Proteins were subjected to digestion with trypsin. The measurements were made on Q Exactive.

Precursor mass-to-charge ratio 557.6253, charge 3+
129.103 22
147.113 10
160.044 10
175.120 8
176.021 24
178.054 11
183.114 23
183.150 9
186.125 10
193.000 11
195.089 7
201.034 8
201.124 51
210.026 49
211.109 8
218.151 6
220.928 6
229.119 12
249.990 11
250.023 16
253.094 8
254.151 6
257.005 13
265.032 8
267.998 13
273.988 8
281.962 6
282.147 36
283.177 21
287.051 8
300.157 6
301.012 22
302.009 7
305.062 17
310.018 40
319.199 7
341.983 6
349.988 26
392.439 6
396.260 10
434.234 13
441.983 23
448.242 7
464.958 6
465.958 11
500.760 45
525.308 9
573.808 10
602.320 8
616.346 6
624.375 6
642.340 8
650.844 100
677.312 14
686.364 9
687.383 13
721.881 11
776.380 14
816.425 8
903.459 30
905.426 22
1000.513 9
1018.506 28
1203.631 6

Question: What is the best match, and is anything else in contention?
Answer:
1) EVAAPGKLEVNDETAK - 0.99

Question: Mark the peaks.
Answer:
y1-H2O	129.10
y1	147.11
int. GK	186.13
a2	201.12
b2-H2O	211.11
y2	218.15
b2	229.12
b3-H2O	282.15
int. PGK	283.18
b3	300.16
y3	319.20
int. PGKL	396.26
y4	448.24
y9-H2O(2+)	500.76
int. PGKLE	525.31
y10(2+)	573.81
y11(2+)	602.32
int. PGKLEV	624.38
y12(2+)	650.84
y6	677.31
y13(2+)	686.36
y14(2+)	721.88
y7	776.38
y8	905.43
y9	1018.51
y11	1203.63

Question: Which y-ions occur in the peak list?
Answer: y1, y2, y3, y4, y6, y7, y8, y9, y10, y11, y12, y13 and y14.